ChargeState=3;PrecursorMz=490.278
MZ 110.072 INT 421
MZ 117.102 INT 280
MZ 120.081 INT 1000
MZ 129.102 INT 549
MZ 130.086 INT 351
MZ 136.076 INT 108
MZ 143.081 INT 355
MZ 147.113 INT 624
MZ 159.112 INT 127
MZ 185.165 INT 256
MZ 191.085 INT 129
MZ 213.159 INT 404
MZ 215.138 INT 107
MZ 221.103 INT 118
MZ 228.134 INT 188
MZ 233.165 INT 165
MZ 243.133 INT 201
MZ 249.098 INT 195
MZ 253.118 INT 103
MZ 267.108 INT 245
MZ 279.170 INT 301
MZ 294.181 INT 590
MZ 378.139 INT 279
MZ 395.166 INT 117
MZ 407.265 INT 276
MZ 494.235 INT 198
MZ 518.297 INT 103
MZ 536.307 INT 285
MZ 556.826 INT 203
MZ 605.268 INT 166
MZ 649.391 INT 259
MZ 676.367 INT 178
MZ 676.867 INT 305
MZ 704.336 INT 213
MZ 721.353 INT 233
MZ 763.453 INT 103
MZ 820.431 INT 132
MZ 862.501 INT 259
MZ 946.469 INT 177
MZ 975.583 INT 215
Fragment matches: 147.11 is y1 +K | 294.18 is y2 +F | 407.27 is y3 +L | 536.31 is y4 +E | 649.39 is y5 +L | 862.50 is y7 +NV | 975.58 is y8 +L | 556.83 is y9²⁺ +H | 228.13 is b2 +VQ | 494.24 is b4 +EH | 820.43 is b7 +LNV | 129.10 is y1-H2O | 130.09 is y1-NH3 | 518.30 is y4-H2O | 676.37 is y11-H2O²⁺ | 676.87 is y11-NH3²⁺ | 704.34 is b6-NH3 | 185.17 is internal VL-CO | 213.16 is internal VL | 215.14 is internal LE-CO | 243.13 is internal LE | 249.10 is internal EH-H2O | 267.11 is internal EH | 395.17 is internal QEH | 110.07 is immonium H | 120.08 is immonium F
Best match: VQEHLNVLELFK (99%)
Modifications: none
Calculated monoisotopic mass: 1467.8086 Da
Explained intensity: 75%
Cleavages seen: 9 of 11
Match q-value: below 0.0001
Protein match: Rough deal protein (rod, O96695)
Protein positions: 902-913
Taxon: Drosophila melanogaster
Stretches of unproven order: V1-Q2, N6-V7

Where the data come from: The sample under study is from Drosophila melanogaster. Proteolysis: trypsin. Instrument: Q Exactive; fragmentation: HCD.